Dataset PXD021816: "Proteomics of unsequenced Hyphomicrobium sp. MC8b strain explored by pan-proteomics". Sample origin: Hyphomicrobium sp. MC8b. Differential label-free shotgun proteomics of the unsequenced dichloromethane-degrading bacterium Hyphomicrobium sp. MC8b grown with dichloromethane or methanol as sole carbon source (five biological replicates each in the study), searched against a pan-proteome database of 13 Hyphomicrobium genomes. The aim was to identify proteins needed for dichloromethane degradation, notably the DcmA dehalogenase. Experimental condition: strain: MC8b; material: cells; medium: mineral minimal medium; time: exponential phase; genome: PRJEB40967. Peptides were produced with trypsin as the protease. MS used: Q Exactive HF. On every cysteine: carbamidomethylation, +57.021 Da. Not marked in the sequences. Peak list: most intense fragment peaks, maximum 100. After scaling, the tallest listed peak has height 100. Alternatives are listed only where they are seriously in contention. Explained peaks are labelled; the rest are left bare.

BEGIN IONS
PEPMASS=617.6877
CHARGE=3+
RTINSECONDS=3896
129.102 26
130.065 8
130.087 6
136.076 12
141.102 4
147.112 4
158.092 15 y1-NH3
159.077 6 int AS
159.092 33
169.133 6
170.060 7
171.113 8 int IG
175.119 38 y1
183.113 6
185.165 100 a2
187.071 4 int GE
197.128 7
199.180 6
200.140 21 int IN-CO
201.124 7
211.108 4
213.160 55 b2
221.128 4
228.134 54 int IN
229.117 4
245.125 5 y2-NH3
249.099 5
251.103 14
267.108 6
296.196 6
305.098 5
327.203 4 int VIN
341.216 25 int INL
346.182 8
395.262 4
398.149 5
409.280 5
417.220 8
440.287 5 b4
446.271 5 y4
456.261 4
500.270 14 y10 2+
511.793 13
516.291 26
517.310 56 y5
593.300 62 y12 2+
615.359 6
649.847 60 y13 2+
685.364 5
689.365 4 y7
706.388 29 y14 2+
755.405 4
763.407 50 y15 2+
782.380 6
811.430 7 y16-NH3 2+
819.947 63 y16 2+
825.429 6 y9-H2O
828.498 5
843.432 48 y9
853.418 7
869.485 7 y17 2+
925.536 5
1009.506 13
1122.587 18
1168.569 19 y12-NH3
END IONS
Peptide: LVINLIGERPGGDALASR
ID confidence: 0.99
Competing matches: none close
Modifications: none; Chemical formula: C80H139N25O25; Matched intensity: 71%; Cleavages seen: 12 of 17; Order taken from the database: G7-E8, P10-G11, G12-D13, L15-S17